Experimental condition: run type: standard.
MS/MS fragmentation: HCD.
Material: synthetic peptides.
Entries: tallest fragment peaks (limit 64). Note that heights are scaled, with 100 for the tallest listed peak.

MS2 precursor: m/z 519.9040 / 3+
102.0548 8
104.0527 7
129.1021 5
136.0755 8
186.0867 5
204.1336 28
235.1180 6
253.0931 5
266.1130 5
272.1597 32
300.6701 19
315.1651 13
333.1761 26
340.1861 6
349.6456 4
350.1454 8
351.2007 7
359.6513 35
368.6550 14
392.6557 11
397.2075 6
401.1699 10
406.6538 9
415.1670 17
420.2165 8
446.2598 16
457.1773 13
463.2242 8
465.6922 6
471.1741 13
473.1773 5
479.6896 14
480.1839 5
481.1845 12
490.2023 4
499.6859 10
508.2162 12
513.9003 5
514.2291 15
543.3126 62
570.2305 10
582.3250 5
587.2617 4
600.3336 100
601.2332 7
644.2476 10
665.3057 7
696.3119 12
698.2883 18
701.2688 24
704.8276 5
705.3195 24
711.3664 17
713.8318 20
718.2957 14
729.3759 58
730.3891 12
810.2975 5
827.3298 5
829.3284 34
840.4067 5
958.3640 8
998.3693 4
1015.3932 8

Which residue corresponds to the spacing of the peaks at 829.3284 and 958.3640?
Delta = 129.0356; match: glutamate (E) (residue mass 129.0426).

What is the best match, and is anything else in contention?
1. MPHDYGQEGPLEGK (very strong, 99%)

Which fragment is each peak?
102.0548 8 immonium E
104.0527 7 immonium M
129.1021 5 y1-H2O
136.0755 8 immonium Y
186.0867 5 internal GQ
204.1336 28 y2
235.1180 6 internal PH
253.0931 5 internal HD
266.1130 5 ?
272.1597 32 y5 2+
300.6701 19 y6 2+
315.1651 13 y3-H2O
333.1761 26 y3
340.1861 6 internal PLE
349.6456 4 ?
350.1454 8 internal PHD
351.2007 7 ?
359.6513 35 ?
368.6550 14 ?
392.6557 11 ?
397.2075 6 internal EGPL
401.1699 10 ?
406.6538 9 b7-NH3 2+
415.1670 17 b7 2+
420.2165 8 y8-H2O 2+
446.2598 16 y4
457.1773 13 ?
463.2242 8 ?
465.6922 6 ?
471.1741 13 b8-NH3 2+
473.1773 5 internal HDYG
479.6896 14 b8 2+
480.1839 5 ?
481.1845 12 b4
490.2023 4 ?
499.6859 10 b9-NH3 2+
508.2162 12 ?
513.9003 5 prec-H2O 3+
514.2291 15 prec-NH3 3+
543.3126 62 y5
570.2305 10 internal PHDYG
582.3250 5 y6-H2O
587.2617 4 ?
600.3336 100 y6
601.2332 7 ?
644.2476 10 b5
665.3057 7 y12 2+
696.3119 12 ?
698.2883 18 internal PHDYGQ
701.2688 24 b6
704.8276 5 y13-H2O 2+
705.3195 24 y13-NH3 2+
711.3664 17 y7-H2O
713.8318 20 y13 2+
718.2957 14 ?
729.3759 58 y7
730.3891 12 ?
810.2975 5 ?
827.3298 5 ?
829.3284 34 b7
840.4067 5 y8-NH3
958.3640 8 b8
998.3693 4 b9-NH3
1015.3932 8 b9